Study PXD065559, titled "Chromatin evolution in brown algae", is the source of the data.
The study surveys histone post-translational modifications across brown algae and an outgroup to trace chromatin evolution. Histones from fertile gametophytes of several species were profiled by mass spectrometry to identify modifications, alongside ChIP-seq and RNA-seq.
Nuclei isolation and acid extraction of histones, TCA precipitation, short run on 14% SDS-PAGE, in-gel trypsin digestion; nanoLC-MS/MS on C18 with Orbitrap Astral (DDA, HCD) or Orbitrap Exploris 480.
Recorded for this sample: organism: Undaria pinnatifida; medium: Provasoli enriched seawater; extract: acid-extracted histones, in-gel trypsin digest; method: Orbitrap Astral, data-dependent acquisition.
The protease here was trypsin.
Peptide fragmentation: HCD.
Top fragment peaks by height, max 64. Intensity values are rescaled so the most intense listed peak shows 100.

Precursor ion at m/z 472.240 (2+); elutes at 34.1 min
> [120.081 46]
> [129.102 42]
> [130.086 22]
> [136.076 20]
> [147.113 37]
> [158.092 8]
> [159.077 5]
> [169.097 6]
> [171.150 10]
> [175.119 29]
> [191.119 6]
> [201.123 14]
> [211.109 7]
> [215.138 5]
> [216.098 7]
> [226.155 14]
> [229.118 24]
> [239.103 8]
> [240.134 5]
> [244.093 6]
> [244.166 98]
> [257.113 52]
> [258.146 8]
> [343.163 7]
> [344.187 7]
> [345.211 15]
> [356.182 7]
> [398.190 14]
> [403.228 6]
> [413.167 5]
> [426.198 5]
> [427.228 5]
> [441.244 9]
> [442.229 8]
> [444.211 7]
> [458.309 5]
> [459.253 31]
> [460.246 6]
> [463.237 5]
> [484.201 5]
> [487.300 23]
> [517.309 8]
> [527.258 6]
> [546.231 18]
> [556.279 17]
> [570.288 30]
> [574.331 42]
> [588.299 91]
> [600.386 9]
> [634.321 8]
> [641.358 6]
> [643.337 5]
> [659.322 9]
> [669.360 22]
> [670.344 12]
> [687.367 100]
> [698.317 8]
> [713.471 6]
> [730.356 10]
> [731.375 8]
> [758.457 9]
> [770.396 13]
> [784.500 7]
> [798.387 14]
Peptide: (+27.99)-EVVENTPK, 90%
Calculated mass: 942.4658 Da
Share of listed intensity explained: 60%
Backbone bonds with an ion: 6 of 7
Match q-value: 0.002
Precursor neutral mass: 942.465 Da
Stretches of unproven order: E1-V2
Peak assignments: 129.102 y1-H2O; 130.086 y1-NH3; 147.113 y1; 216.098 internal NT; 226.155 y2-H2O; 229.118 a2; 239.103 b2-H2O; 244.093 internal EN; 244.166 y2; 257.113 b2; 343.163 internal VEN; 344.187 y6^2+; 345.211 y3; 356.182 b3; 441.244 y4-H2O; 442.229 y4-NH3; 444.211 internal VENT; 459.253 y4; 463.237 parent-H2O^2+; 570.288 y5-H2O; 588.299 y5; 669.360 y6-H2O; 670.344 y6-NH3; 687.367 y6